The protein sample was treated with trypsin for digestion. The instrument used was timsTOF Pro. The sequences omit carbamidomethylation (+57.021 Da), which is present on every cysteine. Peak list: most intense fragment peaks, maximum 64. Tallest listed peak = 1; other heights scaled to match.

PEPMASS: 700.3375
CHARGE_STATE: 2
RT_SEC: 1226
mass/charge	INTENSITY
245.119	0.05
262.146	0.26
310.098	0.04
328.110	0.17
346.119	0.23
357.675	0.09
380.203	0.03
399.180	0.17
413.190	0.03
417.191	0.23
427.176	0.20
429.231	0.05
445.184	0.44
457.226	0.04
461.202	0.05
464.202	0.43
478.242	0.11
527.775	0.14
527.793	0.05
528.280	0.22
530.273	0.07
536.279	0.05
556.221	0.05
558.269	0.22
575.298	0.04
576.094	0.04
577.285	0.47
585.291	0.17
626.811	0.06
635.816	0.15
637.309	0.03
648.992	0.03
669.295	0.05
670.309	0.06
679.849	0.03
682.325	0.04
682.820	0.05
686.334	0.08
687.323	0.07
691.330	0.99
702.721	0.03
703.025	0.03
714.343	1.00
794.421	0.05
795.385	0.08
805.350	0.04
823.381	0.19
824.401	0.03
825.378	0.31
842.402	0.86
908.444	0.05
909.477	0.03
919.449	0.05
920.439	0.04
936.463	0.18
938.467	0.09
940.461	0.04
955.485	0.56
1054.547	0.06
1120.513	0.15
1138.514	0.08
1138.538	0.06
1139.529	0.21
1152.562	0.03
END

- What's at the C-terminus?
  That is arginine (R).

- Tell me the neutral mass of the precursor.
  The expression (m/z − 1.00728) × 2 evaluates to 1398.660 Da.

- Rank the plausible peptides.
  ETDVLQHLSDSR - 99%

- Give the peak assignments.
  245.119 -> y2-NH3; 262.146 -> y2; 328.110 -> b3-H2O; 346.119 -> b3; 357.675 -> y6++; 413.190 -> y7-NH3++; 417.191 -> a4; 427.176 -> b4-H2O; 429.231 -> internal-TDVL; 445.184 -> b4; 464.202 -> y4; 478.242 -> y8++; 527.775 -> y9++; 530.273 -> a5; 558.269 -> b5; 577.285 -> y5; 585.291 -> y10++; 626.811 -> y11-H2O++; 635.816 -> y11++; 669.295 -> b6-NH3; 686.334 -> b6; 691.330 -> precursor-H2O++; 714.343 -> y6; 795.385 -> a7; 823.381 -> b7; 824.401 -> y7-H2O; 825.378 -> y7-NH3; 842.402 -> y7; 919.449 -> b8-NH3; 936.463 -> b8; 938.467 -> y8-NH3; 955.485 -> y8; 1054.547 -> y9; 1120.513 -> b10-H2O; 1138.538 -> b10; 1152.562 -> y10-NH3

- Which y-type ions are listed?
  y2, y4, y5, y6, y7, y8, y9, y10 and y11.

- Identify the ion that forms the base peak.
  mz=714.343; ion=y6; description=the last 6 residues (HLSDSR), charge 1+

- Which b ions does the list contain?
  b3, b4, b5, b6, b7, b8 and b10.